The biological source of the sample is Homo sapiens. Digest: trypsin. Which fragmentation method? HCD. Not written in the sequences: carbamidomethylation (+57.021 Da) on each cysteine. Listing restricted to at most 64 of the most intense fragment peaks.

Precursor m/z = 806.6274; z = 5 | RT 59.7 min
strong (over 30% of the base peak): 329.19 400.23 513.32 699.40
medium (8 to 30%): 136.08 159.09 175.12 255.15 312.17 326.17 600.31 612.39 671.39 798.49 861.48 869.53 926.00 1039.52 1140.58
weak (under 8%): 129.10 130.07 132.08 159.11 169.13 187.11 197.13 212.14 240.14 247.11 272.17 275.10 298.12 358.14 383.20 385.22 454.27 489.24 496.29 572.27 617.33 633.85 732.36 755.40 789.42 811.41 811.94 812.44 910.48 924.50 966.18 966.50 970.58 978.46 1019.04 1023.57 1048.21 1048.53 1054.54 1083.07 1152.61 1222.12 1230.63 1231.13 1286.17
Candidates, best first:
1. VERSQVPNEKVGWLVEWQDYKPVEYTAVSVLAGPR | secure
PTMs: none
Elemental formula: C184H282N48O54
Precursor error: +5.2 ppm
Matched intensity: 67%
Source protein: ADP-ribose pyrophosphatase, mitochondrial (NUDT9, Q9BW91)
Position in protein: 75-109
Observed mass: 4028.101 Da
Fragment ions: 175.12 is y1 +R, 272.17 is y2 +P, 329.19 is y3 +G, 400.23 is y4 +A, 513.32 is y5 +L, 612.39 is y6 +V, 798.49 is y8 +VS, 869.53 is y9 +A, 970.58 is y10 +T, 385.22 is b3 +VER, 600.31 is b5 +SQ, 910.48 is b8 +VPN, 1039.52 is b9 +E, 633.85 is b11++ +KV, 755.40 is b13++ +GW, 811.94 is b14++ +L, 861.48 is b15++ +V, 926.00 is b16++ +E, 1019.04 is b17++ +W, 1083.07 is b18++ +Q, 1140.58 is b19++ +D, 1222.12 is b20++ +Y, 1286.17 is b21++ +K, 255.15 is y2-NH3, 312.17 is y3-NH3, 383.20 is y4-NH3, 496.29 is y5-NH3, 159.11 is internal VS-CO, 169.13 is internal VP-CO, 187.11 is internal VS, 197.13 is internal VP, 326.17 is internal PVE, 454.27 is internal KPVE, 489.24 is internal PVEY, 136.08 is immonium Y, 159.09 is immonium W, 812.44 is b14++ 13C